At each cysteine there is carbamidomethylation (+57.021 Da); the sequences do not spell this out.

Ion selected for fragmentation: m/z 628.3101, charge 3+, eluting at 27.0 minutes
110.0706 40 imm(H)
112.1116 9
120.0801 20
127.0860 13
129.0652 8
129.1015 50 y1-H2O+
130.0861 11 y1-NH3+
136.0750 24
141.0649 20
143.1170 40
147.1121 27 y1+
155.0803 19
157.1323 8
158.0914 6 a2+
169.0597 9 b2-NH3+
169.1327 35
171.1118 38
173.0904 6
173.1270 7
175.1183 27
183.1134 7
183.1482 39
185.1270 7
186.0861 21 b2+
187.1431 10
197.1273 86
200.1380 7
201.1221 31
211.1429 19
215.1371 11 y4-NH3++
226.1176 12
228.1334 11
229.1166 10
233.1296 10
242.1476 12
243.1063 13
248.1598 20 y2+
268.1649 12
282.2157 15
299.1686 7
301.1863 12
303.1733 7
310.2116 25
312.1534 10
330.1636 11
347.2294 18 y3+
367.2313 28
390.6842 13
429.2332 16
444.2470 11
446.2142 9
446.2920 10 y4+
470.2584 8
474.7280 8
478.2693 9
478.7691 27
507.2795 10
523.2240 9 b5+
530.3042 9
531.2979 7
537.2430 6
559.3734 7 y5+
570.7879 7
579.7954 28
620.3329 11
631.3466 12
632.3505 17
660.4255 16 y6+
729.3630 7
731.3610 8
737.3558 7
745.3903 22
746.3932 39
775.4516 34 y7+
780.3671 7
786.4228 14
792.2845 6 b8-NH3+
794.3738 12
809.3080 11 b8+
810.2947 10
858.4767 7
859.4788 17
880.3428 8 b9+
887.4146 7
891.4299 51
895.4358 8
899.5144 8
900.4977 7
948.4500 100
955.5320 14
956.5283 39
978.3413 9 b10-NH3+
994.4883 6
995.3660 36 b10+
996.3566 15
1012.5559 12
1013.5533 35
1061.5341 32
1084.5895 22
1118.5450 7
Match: ANAEHNDGADIDTLVVTK, near certain, 99%
PTMs: none
Elemental formula: C78H127N23O31
Calculated monoisotopic mass: 1881.9068 Da
Precursor error: +0.9 ppm
Share of listed intensity explained: 20%
Bonds covered: 12 of 17
Observed mass: 1881.908 Da
Specificity: one end was not made by the enzyme
Order taken from the database: A1-N2, A3-H5, N6-G8

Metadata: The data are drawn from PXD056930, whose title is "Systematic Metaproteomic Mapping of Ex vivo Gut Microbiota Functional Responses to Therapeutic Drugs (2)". Recorded for this sample: organism: human gut metagenome; material: feces (ex vivo cultured gut microbiota). The digestion used trypsin. The instrument in this experiment was Orbitrap Exploris 480; ions were fragmented by HCD.